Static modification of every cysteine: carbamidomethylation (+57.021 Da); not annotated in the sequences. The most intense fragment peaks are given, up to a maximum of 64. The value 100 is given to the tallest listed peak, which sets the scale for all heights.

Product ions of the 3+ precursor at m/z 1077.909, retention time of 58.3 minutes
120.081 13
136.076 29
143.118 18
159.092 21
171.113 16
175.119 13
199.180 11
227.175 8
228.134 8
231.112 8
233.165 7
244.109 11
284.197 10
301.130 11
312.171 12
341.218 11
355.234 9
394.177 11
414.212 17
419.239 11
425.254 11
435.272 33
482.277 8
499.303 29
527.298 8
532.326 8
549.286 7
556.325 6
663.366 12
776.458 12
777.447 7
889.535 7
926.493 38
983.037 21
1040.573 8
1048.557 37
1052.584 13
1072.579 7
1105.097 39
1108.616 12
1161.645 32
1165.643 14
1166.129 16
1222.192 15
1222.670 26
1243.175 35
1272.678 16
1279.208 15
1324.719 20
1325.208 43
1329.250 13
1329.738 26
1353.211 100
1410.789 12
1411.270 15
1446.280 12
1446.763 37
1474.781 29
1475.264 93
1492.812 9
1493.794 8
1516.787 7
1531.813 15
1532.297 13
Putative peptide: GLLGWGYYLIMLPFRFTYYTILDIFR (99%)
Theoretical neutral mass: 3230.7031 Da
Explained intensity: 54%
Source protein: FAS-associated factor 2 (FAF2, Q96CS3)
Protein positions: 90-115
Precursor neutral mass: 3230.705 Da
Residues the ladder does not order: G1-L2, G6-Y7, P13-Y18, Y19-T20, I21-D23, I24-F25
Peak labels:
y(21)^2	1353.21
y(17)^2	1105.10
y(14)^2	926.49
b(24)-H2O^2	1446.76
y(16)^2	1048.56
y(19)^2	1243.18
y(3)	435.27
y(18)^2	1161.65
immonium Y	136.08
y(23)^2	1474.78
a(5)	499.30
immonium W	159.09
y(15)^2	983.04
a(2)	143.12
int. LGWG	414.21
b(2)	171.11
immonium F	120.08
y(1)	175.12
y(6)	776.46
int. GW	244.11
b(4)	341.22
int. LL-CO	199.18
int. GWG	301.13
b(3)	284.20
b(5)	527.30
int. LL	227.18
y(8)	1040.57

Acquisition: The analysed material came from Homo sapiens. Peptides were produced with trypsin as the protease. Which fragmentation method? HCD.